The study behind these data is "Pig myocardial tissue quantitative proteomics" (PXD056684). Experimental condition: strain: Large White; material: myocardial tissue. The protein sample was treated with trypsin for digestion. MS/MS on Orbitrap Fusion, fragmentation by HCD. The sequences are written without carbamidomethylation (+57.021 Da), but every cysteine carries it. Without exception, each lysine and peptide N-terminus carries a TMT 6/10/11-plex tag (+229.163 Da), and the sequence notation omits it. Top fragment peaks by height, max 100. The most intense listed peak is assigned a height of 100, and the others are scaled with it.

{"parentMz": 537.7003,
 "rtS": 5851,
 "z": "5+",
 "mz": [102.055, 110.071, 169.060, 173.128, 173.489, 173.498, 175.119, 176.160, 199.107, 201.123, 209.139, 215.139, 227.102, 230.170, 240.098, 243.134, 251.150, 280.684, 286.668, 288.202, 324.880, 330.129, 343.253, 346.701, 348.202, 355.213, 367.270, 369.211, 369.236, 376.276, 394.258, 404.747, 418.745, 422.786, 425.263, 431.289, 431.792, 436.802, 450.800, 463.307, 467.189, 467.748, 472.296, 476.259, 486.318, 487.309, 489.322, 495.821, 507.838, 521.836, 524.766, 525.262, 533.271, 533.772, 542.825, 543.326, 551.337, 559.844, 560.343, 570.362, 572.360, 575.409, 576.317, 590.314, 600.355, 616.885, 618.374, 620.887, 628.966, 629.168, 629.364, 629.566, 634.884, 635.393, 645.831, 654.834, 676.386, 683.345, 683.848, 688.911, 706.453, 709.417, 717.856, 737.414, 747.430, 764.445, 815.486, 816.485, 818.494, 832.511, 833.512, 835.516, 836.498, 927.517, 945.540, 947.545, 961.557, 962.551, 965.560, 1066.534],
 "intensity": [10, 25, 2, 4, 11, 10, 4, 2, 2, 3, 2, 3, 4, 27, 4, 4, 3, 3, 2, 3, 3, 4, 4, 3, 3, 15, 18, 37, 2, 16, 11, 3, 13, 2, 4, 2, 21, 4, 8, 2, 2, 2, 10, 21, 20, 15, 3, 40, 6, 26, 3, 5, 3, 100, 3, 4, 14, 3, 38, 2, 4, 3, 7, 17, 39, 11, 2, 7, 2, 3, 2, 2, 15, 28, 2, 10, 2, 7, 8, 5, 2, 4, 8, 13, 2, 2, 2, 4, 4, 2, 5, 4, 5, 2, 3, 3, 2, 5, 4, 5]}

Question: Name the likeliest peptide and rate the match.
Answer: LEQHVDDLEGSLEQEKK
Probability correct: 99%
Runners-up: none found

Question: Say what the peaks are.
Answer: y1+ = 376.276, y2++ = 367.270, y3++ = 431.792, y4++ = 495.821, y5++ = 560.343, y6++ = 616.885, y8++ = 688.911, b1+ = 343.253, b2+ = 472.296, b3+ = 600.355, b4+ = 737.414, b4++ = 369.211, b5++ = 418.745, b6++ = 476.259, b7+ = 1066.534, b7++ = 533.772, b8++ = 590.314, b9++ = 654.834, b10++ = 683.345, y3-H2O++ = 422.786, y4-NH3++ = 487.309, y5-H2O++ = 551.337, b6-NH3++ = 467.748, b7-H2O++ = 524.766, b7-NH3++ = 525.262, b9-H2O++ = 645.831, b11-H2O++ = 717.856, a3+ = 572.360, a4+ = 709.417, SL-CO internal = 173.128, SL internal = 201.123, LE-CO internal = 215.139, LE internal = 243.134, VDD internal = 330.129, HVDD internal = 467.189, imm. E = 102.055, imm. H = 110.071, whole tag = 230.170, b10++ isotope = 683.848

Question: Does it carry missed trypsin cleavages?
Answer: 1 altogether: after K16.

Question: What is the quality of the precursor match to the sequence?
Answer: Calculation gives m/z 537.7000, hence an error of +0.5 ppm.

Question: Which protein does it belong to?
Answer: Myosin-7 (MYH7, P79293), residues 1027 to 1043 (not unique: other genes encoding it, 15).